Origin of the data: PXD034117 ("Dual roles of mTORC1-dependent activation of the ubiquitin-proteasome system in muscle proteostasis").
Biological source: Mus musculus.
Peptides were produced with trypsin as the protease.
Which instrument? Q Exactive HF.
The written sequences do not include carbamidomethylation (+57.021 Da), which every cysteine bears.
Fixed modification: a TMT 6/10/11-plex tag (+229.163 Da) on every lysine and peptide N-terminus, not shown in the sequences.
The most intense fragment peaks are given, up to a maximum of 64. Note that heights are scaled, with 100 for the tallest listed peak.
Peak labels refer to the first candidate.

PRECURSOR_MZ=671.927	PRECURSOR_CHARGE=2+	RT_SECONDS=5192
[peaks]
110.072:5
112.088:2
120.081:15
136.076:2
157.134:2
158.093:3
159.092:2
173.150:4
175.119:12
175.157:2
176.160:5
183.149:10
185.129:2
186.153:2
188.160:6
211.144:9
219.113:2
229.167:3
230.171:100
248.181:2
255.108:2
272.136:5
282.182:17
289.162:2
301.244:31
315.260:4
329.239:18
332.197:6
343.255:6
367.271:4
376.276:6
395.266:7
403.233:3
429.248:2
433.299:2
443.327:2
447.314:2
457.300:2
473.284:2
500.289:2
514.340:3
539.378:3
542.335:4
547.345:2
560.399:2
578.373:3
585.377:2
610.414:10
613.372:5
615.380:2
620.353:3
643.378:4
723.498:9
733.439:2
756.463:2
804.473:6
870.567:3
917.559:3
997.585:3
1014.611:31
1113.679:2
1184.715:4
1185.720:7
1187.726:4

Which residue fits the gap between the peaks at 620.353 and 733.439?
The separation is 113.086, consistent with leucine or isoleucine (L/I) at residue mass 113.084.

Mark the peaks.
mz,ion
175.119,y1 +R
289.162,y2 +N
473.284,y4 +AL
620.353,y5 +F
733.439,y6 +L
804.473,y7 +A
917.559,y8 +L
1014.611,y9 +P
329.239,b1 +V
539.378,b3 +PL
610.414,b4 +A
723.498,b5 +L
870.567,b6 +F
158.093,y1-NH3
272.136,y2-NH3
997.585,y9-NH3
301.244,a1
282.182,internal PLA
332.197,internal ALF
395.266,internal PLAL
403.233,internal ALFA
542.335,internal PLALF
613.372,internal PLALFA
112.088,immonium R-NH3
120.081,immonium F
230.171,cleaved tag

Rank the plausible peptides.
{"VPLALFALNR": "very high"}

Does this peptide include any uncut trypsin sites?
None present.